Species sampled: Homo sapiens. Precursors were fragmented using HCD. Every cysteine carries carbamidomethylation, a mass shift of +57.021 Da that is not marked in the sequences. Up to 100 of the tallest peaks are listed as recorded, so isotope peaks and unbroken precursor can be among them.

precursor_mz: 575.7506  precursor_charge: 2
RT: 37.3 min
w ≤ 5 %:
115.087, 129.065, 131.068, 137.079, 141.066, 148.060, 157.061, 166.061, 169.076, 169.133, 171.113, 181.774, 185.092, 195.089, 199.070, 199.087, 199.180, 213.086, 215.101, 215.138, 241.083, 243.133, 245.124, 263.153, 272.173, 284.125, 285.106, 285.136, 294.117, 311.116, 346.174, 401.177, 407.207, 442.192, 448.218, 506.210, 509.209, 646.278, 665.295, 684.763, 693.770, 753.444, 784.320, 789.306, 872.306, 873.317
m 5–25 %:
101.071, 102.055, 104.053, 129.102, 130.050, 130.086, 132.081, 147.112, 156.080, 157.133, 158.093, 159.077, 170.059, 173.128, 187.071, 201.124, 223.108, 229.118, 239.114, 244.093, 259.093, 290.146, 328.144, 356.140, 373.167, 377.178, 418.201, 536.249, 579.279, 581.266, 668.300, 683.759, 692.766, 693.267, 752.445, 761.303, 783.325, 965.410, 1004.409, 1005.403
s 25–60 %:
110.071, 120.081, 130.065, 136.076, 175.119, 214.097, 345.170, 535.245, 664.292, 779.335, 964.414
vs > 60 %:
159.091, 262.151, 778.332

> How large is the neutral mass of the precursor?
Take the m/z, subtract 1.00728, multiply what remains by 2, and you get 1149.487 Da.

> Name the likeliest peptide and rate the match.
WWNESADSR (99%)

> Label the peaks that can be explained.
102.055: immonium E
158.093: y(1)-NH3
159.091: immonium W
175.119: y(1)
245.124: y(2)-NH3
262.151: y(2)
263.153: y(2) isotope
345.170: a(2)
346.174: a(2) isotope
373.167: b(2)
377.178: y(3)
448.218: y(4)
535.245: y(5)
536.249: y(5) isotope
646.278: y(6)-H2O
664.292: y(6)
665.295: y(6) isotope
761.303: y(7)-NH3
778.332: y(7)
779.335: y(7) isotope
964.414: y(8)
965.410: y(8) isotope